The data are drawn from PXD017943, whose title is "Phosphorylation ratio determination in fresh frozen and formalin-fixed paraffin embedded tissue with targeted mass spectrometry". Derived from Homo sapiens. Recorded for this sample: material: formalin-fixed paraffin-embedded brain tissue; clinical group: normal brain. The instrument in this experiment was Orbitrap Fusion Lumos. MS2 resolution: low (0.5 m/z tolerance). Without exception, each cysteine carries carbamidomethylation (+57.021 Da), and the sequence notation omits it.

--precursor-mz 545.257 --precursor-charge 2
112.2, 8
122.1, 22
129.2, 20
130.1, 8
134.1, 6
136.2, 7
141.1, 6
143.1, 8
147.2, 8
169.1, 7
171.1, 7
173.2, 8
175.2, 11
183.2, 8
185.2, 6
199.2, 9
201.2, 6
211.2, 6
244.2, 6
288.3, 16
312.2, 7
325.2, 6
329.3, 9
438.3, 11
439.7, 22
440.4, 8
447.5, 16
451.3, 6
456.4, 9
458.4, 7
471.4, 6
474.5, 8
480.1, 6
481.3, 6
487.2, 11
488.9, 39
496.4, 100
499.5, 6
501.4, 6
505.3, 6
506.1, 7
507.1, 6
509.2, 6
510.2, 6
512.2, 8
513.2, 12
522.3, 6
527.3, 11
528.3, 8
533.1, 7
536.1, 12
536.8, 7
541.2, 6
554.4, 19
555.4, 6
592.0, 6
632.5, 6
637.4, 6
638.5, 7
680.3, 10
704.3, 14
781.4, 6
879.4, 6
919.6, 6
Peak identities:
- 175.2: y1
- 329.3: y3
- 554.4: y6
- 879.4: y9
- 488.9: y10 2+
- 211.2: b2
- 704.3: y7-NH3
- 680.3: y8-H3PO4
- 781.4: y9-H3PO4
- 438.3: b5-H3PO4
- 183.2: a2
- 440.4: y9 2+ or y5-NH3
- 496.4: parent-H3PO4 2+
- 555.4: y6 iso1
Best candidate: LPTGS(+79.97)PGAPGR
ID confidence: fairly high, 95%
Elemental formula: C43H73N14O17P | Matched intensity: 37% | Bond coverage: 5 of 10 | Neutral mass: 1088.499 Da | Order taken from the database: T3-S5, P6-A8, P9-G10